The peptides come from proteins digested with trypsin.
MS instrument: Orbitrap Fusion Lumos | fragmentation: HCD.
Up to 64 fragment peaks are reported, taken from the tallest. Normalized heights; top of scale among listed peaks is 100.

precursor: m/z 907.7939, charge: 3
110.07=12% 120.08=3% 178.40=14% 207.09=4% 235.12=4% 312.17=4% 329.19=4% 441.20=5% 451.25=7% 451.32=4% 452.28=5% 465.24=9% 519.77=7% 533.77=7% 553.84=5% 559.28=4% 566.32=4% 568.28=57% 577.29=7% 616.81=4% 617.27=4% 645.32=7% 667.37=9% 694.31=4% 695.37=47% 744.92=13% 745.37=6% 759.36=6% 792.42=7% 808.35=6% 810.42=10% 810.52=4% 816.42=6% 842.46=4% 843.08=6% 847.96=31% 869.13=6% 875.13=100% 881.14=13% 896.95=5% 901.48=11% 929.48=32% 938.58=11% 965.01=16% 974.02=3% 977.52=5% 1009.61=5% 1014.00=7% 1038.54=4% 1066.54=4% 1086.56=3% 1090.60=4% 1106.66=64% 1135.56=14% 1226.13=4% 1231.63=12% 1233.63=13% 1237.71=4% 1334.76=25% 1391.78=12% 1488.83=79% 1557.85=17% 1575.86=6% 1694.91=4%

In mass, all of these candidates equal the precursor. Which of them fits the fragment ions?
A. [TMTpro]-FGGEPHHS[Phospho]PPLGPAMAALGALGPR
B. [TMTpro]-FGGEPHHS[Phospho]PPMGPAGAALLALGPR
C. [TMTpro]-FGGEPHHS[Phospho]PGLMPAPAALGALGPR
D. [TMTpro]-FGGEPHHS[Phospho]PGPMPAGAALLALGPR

D, [TMTpro]-FGGEPHHS[Phospho]PGPMPAGAALLALGPR.

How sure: firm, 99%
Peak assignments: 875.13 = prec-H3PO4+++, 1488.83 = y16, 1106.66 = y12, 568.28 = b8-H3PO4++, 695.37 = b4, 929.48 = b6, 847.96 = y18-H3PO4++, 1334.76 = y14, 1557.85 = y17-H3PO4, 965.01 = y20-H3PO4++, 744.92 = y16++, 1391.78 = y15, 110.07 = imm. H, 938.58 = y10, 901.48 = a6, 465.24 = b6++, 667.37 = a4, 645.32 = b10-H3PO4++, 533.77 = b7++, 1014.00 = y20++, 792.42 = b5, 759.36 = b12-H3PO4++, 808.35 = b12++, 452.28 = b1, 553.84 = y12++, 896.95 = y18++, 1009.61 = y11, 810.52 = y8, 1694.91 = y18-H3PO4, 1066.54 = b7, 566.32 = b3, 1038.54 = a7, 329.19 = y3, 694.31 = b10++, 235.12 = int(PH), 617.27 = b8++, 1237.71 = y13, 312.17 = y3-NH3, 616.81 = b9-H3PO4++, 120.08 = imm. F, 1086.56 = y23-H3PO4++